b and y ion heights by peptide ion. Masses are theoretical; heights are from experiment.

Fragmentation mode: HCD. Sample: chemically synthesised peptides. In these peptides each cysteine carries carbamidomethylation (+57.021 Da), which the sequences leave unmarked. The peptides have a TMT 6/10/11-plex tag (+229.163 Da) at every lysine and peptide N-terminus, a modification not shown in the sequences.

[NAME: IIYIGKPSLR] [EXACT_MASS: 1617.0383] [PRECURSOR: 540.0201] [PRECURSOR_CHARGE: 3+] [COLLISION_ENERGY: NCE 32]
175.119;34 [y1]  288.203;4 [y2]
343.254;16 [b1]  415.276;4 [y5++]
443.787;6 [y6++]  456.338;16 [b2]
472.288;12 [y4]  500.329;6 [y7++]
573.886;74 [b6++]  581.861;22 [y8++]
619.402;21 [b3]  638.403;60 [y9++]
665.929;26 [b8++]  722.471;44 [b9++]
732.486;100 [b4]  789.507;3 [b5]
886.567;12 [y6]  999.651;4 [y7]
1162.715;3 [y8]
END

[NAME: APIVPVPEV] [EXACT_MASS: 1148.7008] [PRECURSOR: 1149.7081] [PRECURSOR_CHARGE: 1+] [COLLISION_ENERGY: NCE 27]
301.207;12 [b1]  344.182;16 [y3]
398.260;1 [b2]  511.344;13 [b3]
540.303;14 [y5]  610.413;100 [b4]
639.371;3 [y6]  707.465;3 [b5]
806.534;47 [b6]  849.508;13 [y8]
1032.629;3 [b8]
END

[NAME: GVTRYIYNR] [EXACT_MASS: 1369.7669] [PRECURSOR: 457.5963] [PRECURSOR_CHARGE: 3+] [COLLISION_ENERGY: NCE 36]
175.119;61 [y1]  287.192;21 [b1]
289.162;16 [y2]  322.208;47 [b4++]
386.260;63 [b2]  403.740;26 [b5++]
442.741;3 [y6++]  452.225;100 [y3]
460.282;37 [b6++]  487.308;31 [b3]
493.264;8 [y7++]  541.813;22 [b7++]
542.799;6 [y8++]  565.309;69 [y4]
598.835;43 [b8++]  643.409;1 [b4]
728.373;82 [y5]  806.472;2 [b5]
919.556;2 [b6]
END

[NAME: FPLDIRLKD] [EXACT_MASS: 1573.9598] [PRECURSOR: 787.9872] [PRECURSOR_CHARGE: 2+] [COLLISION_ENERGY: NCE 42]
377.239;74 [b1]  437.290;30 [y5++]
474.291;8 [b2]  486.297;5 [b6++]
491.303;17 [y2]  587.375;6 [b3]
599.871;11 [y8++]  604.387;23 [y3]
702.402;58 [b4]  760.488;5 [y4]
815.486;10 [b5]  873.572;100 [y5]
971.588;8 [b6]  1198.736;35 [y8]
END

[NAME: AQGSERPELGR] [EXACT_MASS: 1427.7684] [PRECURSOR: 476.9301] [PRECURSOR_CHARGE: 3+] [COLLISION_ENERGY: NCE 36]
175.119;31 [y1]  232.140;8 [y2]
286.164;19 [y5++]  301.207;14 [b1]
345.224;33 [y3]  364.214;23 [y6++]
428.735;3 [y7++]  429.266;14 [b2]
429.735;38 [b6++]  472.251;3 [y8++]
474.267;13 [y4]  478.262;4 [b7++]
486.287;21 [b3]  500.762;7 [y9++]
542.783;52 [b8++]  564.791;14 [y10++]
571.320;100 [y5]  573.319;27 [b4]
599.325;11 [b9++]  627.836;30 [b10++]
702.362;22 [b5]  727.421;2 [y6]
END

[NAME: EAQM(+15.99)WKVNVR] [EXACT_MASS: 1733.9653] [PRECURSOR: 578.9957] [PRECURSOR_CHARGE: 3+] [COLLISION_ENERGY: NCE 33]
175.119;100 [y1]  359.213;33 [b1]
624.844;67 [b6++]  731.400;33 [b8++]
END

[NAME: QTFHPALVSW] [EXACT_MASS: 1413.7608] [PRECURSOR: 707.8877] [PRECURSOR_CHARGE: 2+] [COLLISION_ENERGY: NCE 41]
205.097;8 [y1]  292.129;6 [y2]
420.732;19 [b5++]  456.250;44 [b6++]
459.276;33 [b2]  512.792;4 [b7++]
562.327;9 [b8++]  606.345;100 [b3]
743.404;77 [b4]  840.457;1 [b5]
911.494;3 [b6]
END

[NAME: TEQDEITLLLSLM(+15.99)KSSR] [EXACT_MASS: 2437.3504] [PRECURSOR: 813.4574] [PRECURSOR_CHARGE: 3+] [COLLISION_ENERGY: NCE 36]
175.119;40 [y1]  262.151;11 [y2]
331.218;26 [b1]  349.183;13 [y3]
353.724;10 [y4++]  460.260;34 [b2]
527.300;7 [y7++]  583.842;6 [y8++]
588.319;19 [b3]  640.384;7 [y9++]
696.926;4 [y10++]  703.346;70 [b4]
706.441;14 [y4]  747.450;9 [y11++]
803.992;6 [y12++]  832.389;100 [b5]
853.476;6 [y5]  868.513;11 [y13++]
926.027;6 [y14++]  945.473;37 [b6]
966.560;6 [y6]  1046.520;64 [b7]
1053.592;24 [y7]  1054.577;10 [y16++]
1132.627;21 [b16++]  1159.604;49 [b8]
1166.677;19 [y8]  1272.688;31 [b9]
1279.760;11 [y9]  1385.773;9 [b10]
1472.805;9 [b11]  1493.892;4 [y11]
END

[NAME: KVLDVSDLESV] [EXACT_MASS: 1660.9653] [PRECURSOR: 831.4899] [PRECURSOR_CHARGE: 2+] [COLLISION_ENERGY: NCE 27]
118.086;1 [y1]  205.118;5 [y2]
334.161;2 [y3]  507.342;7 [b5++]
550.858;4 [b6++]  587.428;2 [b1]
608.371;53 [b7++]  664.913;35 [b8++]
686.497;1 [b2]  729.434;100 [b9++]
748.372;1 [y7]  772.950;45 [b10++]
799.581;2 [b3]  914.608;3 [b4]
1013.676;2 [b5]  1100.708;1 [b6]
1215.735;3 [b7]  1328.819;2 [b8]
1457.862;2 [b9]
END